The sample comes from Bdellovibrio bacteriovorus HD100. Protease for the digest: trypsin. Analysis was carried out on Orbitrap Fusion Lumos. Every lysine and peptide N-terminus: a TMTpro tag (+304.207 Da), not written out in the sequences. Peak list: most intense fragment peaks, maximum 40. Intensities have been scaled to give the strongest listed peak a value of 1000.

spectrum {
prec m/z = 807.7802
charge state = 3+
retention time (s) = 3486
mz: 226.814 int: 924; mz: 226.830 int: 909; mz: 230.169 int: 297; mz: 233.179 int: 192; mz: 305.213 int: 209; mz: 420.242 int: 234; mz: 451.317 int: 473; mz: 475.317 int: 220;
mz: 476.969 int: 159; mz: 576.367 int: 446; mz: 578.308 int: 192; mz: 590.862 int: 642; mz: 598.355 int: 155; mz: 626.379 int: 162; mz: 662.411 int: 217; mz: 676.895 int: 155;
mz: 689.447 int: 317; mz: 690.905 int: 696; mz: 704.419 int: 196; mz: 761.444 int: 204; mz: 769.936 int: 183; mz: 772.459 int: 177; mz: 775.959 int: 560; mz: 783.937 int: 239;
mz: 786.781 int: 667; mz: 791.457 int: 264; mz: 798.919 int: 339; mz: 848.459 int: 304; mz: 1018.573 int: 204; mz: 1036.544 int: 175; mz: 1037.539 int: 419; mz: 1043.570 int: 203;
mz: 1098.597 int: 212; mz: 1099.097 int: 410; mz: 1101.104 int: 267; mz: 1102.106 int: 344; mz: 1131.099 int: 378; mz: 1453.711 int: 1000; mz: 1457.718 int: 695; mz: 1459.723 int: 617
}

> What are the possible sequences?
1. KGGLTDAEWEQM(+15.99)K (prob. 0.99)

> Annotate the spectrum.
cleaved tag: 305.21
y1: 451.32
b6 2+: 590.86
y2: 598.36
b7 2+: 626.38
y3-CH4SO: 662.41
b8 2+: 690.91
b9 2+: 783.94
y4-CH4SO: 791.46
b10 2+: 848.46
y9: 1457.72

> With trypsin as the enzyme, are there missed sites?
Total missed: 1 (after K1).

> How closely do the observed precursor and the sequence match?
Expected m/z 807.7803; deviation -0.1 ppm.

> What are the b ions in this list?
b6, b7, b8, b9 and b10.

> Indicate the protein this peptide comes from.
HD-GYP hydrolase domain containing protein (Bd2325, Q6MKR0), residues 214 to 226.